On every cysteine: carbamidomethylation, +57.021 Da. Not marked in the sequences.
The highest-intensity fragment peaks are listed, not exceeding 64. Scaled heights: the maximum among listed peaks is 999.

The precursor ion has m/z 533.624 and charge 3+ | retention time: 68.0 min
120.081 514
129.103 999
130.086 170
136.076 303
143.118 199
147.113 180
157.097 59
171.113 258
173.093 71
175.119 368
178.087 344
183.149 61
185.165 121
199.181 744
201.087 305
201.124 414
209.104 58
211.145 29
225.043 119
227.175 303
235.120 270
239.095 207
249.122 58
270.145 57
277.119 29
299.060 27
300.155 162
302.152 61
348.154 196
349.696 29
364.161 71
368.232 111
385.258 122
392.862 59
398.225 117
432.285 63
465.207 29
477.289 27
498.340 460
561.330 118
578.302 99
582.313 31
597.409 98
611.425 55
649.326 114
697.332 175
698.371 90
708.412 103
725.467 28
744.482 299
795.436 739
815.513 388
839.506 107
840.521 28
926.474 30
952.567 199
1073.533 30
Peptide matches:
1. LLVAEFMPHETLAK (confidence 0.99)
Mods: none; Calculated monoisotopic mass: 1597.8538 Da; Share of listed intensity explained: 49%; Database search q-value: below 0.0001; Protein match: Serine/threonine-protein kinase BSK6 (BSK6, Q9M324); Protein positions: 126-139; Neutral mass: 1597.850 Da; Stretches of unproven order: V3-E5, T11-A13
Fragment annotation: imm. F at 120.081, y1-H2O at 129.103, y1-NH3 at 130.086, y1 at 147.113, a2 at 199.181, y2-NH3 at 201.124, b2 at 227.175, int VAE at 300.155, int AEF at 348.154, y6²⁺ at 349.696, int PHE at 364.161, y7²⁺ at 398.225, y4 at 432.285, int PHET at 465.207, y5 at 561.330, int PHETLA at 649.326, y6 at 698.371, y7 at 795.436, y8 at 926.474, y9 at 1073.533

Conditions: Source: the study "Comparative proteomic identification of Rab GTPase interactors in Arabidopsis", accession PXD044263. Sample: Arabidopsis thaliana. Conditions of this sample: strain: Col-0; material: roots; treatment: naphthyl acetic acid; dose: 5 µM; time: 3 days after treatment (17 days growth); medium: 0.3x Murashige and Skoog, 1% sucrose, liquid; extract: anti-GFP co-immunoprecipitation of crosslinked microsomes. The digest was prepared with trypsin. For these measurements the instrument was Q Exactive.